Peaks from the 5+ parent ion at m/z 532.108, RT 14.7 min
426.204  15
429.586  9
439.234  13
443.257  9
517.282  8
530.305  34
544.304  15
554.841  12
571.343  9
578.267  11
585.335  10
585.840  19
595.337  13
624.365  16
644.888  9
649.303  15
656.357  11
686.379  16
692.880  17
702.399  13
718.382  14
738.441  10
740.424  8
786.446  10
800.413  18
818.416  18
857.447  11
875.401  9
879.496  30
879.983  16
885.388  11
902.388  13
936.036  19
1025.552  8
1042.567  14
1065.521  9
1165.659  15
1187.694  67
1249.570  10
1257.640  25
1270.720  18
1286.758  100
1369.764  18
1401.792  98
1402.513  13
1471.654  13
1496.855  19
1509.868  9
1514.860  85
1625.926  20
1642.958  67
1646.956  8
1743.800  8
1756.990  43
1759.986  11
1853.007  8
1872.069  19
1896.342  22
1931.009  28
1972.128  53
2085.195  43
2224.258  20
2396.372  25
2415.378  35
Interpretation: (ac)-SLSNKLTLDKLDVKGKRVVMRVD [firm]
Molecular formula: C115H206N34O35S
Calculated monoisotopic mass: 2655.5106 Da
Explained intensity: 58%
Source protein: Phosphoglycerate kinase 1 (Pgk1, P09411)
Residues: 2-24
Species: Mus musculus
Order taken from the database: S1-N4, G15-R17, V18-D23
Fragment ions:
- 1286.758: y11
- 1401.792: y12
- 1514.860: y13
- 1187.694: y10
- 1642.958: y14
- 1972.128: y17
- 2085.195: y18
- 530.305: y9++
- 879.496: y15++
- 2396.372: y21-H2O
- 1625.926: y14-NH3
- 936.036: y16++
- 1496.855: y13-H2O
- 585.840: y10-NH3++
- 692.880: y12-NH3++
- 624.365: y16+++
- 426.204: b4-H2O
- 1042.567: y9-NH3
- 718.382: y6
- 857.447: y7-NH3
- 738.441: y19+++
- 585.335: y10-H2O++
- 786.446: b7
- 443.257: int LSNK
- 429.586: y11+++

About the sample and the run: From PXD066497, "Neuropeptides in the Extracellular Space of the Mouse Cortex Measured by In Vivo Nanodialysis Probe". The sample was taken from Mus musculus. Proteolytic digestion was not part of the sample preparation. Tandem mass spectra were obtained on timsTOF Pro.